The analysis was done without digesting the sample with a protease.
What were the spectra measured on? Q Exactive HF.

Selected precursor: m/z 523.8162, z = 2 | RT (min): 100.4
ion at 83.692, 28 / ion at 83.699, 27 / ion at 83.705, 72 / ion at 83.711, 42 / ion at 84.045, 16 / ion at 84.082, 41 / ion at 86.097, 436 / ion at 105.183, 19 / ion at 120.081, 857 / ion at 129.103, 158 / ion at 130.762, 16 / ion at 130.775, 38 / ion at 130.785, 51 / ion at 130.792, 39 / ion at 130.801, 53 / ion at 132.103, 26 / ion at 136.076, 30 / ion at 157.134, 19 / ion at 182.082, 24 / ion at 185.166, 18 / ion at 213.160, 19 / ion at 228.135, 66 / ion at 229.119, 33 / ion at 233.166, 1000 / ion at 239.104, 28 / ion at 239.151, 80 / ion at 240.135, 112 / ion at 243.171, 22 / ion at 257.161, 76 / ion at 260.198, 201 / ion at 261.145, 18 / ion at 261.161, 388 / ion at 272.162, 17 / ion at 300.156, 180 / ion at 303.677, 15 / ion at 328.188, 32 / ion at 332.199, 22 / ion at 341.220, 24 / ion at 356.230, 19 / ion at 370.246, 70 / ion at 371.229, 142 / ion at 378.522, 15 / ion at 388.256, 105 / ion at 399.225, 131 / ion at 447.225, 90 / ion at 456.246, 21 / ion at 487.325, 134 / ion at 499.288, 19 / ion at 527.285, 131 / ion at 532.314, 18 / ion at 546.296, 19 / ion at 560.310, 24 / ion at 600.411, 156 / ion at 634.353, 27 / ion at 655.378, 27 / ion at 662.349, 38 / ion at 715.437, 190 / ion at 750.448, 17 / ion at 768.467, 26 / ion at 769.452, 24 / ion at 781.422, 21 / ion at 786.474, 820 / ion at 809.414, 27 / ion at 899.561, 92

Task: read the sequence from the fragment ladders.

With m/z 523.8162 and charge 2+, the precursor has a neutral mass of 1045.618 Da.

Beginning at water plus a proton (19.018), read the y ions from the C-terminus:
y1 132.103: +113.085 = L/I
y2 260.198: +128.095 = K
y3 388.256: +128.058 = Q
y4 487.325: +99.069 = V
y5 600.411: +113.086 = L/I
y6 715.437: +115.026 = D
y7 786.474: +71.037 = A
y8 899.561: +113.087 = L/I
Interval from the last y ion to the full peptide (MH+): 147.06 = F

The b ions, taken from the N-terminus, build up from a proton (1.007):
b2 261.161: +260.154 = a gap consistent with F + L/I
b3 332.199: +71.038 = A
b4 447.225: +115.026 = D
b5 560.310: +113.085 = L/I

Matched to FLADIVQKL, 1045.617 Da calc. The steps do not tell L from I, so the letters chosen there are not shown by the ladders.

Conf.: confident
Ion assignments:
132.103,y1 +L
260.198,y2 +K
388.256,y3 +Q
487.325,y4 +V
600.411,y5 +I
715.437,y6 +D
786.474,y7 +A
899.561,y8 +L
261.161,b2 +FL
332.199,b3 +A
447.225,b4 +D
560.310,b5 +I
243.171,y2-NH3
370.246,y3-H2O
371.229,y3-NH3
768.467,y7-H2O
769.452,y7-NH3
233.166,a2
532.314,a5
185.166,int IV-CO
213.160,int IV
228.135,int VQ
229.119,int DI
257.161,int QK
300.156,int LAD
328.188,int DIV
341.220,int IVQ
356.230,int VQK
399.225,int ADIV
456.246,int DIVQ
84.045,Imm-Q-NH3
84.082,Imm-K-NH3
86.097,Imm-L/I
120.081,Imm-F